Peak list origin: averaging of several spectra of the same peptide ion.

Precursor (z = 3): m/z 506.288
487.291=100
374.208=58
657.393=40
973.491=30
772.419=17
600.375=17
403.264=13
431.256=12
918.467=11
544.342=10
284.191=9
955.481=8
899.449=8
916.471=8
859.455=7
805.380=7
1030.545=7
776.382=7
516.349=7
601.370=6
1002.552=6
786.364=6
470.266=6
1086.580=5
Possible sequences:
- LIGFLGGSDGLLAQR, very high, 99%
Explained intensity: 92%
Order not fixed by the main ion series: L1-G3, A13-R15
Peaks accounted for: 284.191 [b3+]; 374.208 [y3+]; 403.264 [a4+]; 431.256 [b4+]; 470.266 [y4-NH3+]; 487.291 [y4+]; 516.349 [a5+]; 544.342 [b5+]; 600.375 [y5+]; 601.370 [b6+]; 657.393 [y6+]; 772.419 [y7+]; 859.455 [y8+]; 899.449 [b10-H2O+]; 916.471 [y9+]; 955.481 [y10-H2O+]; 973.491 [y10+]; 1002.552 [a11+]; 1030.545 [b11+]; 1086.580 [y11+]

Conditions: Taxonomy: Zea mays. The spectra were recorded with CID fragmentation.